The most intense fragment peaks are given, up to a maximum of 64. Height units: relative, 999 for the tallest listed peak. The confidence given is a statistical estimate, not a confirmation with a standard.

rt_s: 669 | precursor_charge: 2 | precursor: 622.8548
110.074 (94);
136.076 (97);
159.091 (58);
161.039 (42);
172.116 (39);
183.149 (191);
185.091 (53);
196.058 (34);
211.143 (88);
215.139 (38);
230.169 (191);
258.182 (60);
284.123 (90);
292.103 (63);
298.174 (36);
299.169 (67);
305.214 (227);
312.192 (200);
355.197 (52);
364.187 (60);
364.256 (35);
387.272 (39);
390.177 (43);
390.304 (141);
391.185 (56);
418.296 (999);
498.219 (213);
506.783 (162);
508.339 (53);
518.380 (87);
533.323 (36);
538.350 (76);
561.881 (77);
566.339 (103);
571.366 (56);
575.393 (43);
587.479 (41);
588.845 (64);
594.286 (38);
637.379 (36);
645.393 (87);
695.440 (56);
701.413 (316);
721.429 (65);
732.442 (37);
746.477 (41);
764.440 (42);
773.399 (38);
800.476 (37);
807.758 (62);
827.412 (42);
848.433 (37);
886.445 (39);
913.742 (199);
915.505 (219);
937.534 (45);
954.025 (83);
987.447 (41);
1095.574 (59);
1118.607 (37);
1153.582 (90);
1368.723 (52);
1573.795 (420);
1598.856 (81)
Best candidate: [TMTpro]-IPADVDPLT
ID confidence: very high
Close rivals: none found
Modified residues: a TMTpro tag on the N-terminus | Calculated monoisotopic mass: 1243.6985 Da | Precursor error: -2.7 ppm | Specificity: one end was not made by the enzyme | Order taken from the database: P2-D4, P7-T9
Annotated peaks: 827.41 = y8+; 418.30 = b1+ +[TMTpro]-I; 701.41 = b4+ +PAD; 800.48 = b5+ +V; 915.51 = b6+ +D; 215.14 = y2-H2O+; 312.19 = y3-H2O+; 390.30 = a1+; 284.12 = int. PAD; 498.22 = int. PADVD; 305.21 = tag ion

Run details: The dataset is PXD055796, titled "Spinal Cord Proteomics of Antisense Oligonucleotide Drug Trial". Derived from Homo sapiens. Recorded for this sample: run type: fraction series; material: spinal cord tissue; extract: high-pH reversed-phase peptide fraction; fraction: 58. Digest: trypsin. The fragmentation method was HCD, and the measurements were made on Orbitrap Astral.